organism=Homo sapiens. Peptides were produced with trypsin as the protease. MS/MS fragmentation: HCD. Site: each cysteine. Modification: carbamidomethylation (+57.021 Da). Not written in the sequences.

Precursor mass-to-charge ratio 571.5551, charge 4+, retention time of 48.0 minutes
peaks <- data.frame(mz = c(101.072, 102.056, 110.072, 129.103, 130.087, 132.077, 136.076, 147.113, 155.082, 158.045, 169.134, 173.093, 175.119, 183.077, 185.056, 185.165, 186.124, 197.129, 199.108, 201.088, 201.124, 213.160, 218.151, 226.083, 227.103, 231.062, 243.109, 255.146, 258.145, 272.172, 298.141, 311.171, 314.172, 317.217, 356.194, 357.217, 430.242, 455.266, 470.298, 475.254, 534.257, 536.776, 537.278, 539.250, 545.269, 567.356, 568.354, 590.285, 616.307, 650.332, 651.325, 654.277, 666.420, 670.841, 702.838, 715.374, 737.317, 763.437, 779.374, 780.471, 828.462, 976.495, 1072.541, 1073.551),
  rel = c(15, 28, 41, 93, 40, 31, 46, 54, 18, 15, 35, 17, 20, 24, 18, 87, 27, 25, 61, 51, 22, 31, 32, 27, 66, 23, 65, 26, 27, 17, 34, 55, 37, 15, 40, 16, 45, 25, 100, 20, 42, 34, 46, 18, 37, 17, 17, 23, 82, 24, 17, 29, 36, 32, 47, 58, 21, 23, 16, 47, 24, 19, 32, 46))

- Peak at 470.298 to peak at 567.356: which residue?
  They sit 97.058 apart, and that matches proline (P) (residue mass 97.053).

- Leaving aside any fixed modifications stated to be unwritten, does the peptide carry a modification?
  Yes, the peptide carries oxidation on M15.

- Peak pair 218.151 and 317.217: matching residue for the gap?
  The two peaks differ by 99.066; this matches valine (V), residue mass 99.068.

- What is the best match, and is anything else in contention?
  KEVIPVNVPEAQEEM[Oxidation]KEVAK - 99%

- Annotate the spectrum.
  147.113 (y1); 218.151 (y2); 317.217 (y3); 702.838 (y12²⁺); 258.145 (b2); 357.217 (b3); 470.298 (b4); 567.356 (b5); 666.420 (b6); 129.103 (y1-H2O); 130.087 (y1-NH3); 201.124 (y2-NH3); 545.269 (y9-H2O²⁺); 670.841 (y12-CH4SO²⁺); 763.437 (b7-NH3); 298.141 (int. PEA); 311.171 (int. PVN); 101.072 (imm Q); 102.056 (imm E)

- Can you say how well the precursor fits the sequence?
  Calc. m/z 571.5530, error +3.7 ppm.

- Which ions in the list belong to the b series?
  b2, b3, b4, b5 and b6.

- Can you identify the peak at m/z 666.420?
  m/z 666.420, ion b6, the first 6 residues (KEVIPV), charge 1+.